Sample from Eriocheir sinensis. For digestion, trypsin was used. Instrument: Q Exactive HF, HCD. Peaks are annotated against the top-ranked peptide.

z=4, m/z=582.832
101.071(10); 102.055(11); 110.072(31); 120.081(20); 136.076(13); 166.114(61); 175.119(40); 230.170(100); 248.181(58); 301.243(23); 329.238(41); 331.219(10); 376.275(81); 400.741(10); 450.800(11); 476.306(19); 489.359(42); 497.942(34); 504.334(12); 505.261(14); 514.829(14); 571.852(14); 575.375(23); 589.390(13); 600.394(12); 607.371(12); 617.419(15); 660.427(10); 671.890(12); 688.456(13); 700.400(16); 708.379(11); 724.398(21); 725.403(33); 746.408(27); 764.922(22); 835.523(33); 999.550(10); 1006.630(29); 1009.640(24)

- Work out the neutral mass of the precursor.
  The calculation (m/z − 1.00728) × 4 returns 2327.299 Da.

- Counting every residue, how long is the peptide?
  Peptide length = 17 residues.

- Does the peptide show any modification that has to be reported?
  Yes, the peptide carries a TMT 6/10/11-plex tag on the N-terminus, a TMT 6/10/11-plex tag on K2 and deamidation on N15.

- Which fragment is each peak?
  175.12 → y1
331.22 → y2
166.11 → y2++
400.74 → y7++
450.80 → b4++
514.83 → b5++
571.85 → b6++
607.37 → b7++
671.89 → b8++
700.40 → b9++
764.92 → b10++
999.55 → b15++
101.07 → immonium Q
102.06 → immonium E
230.17 → whole tag

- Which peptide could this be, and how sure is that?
  (tmt)-EK(tmt)ALQNAEGEVAALN(deam)RR (confidence 98%)

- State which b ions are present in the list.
  b4, b5, b6, b7, b8, b9, b10 and b15.

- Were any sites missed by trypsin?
  2: after K2 and R16.

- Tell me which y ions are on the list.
  y1, y2 and y7.

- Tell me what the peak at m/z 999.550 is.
  Peak m/z 999.550 -> b15++: the first 15 residues (EKALQNAEGEVAALN), charge 2+.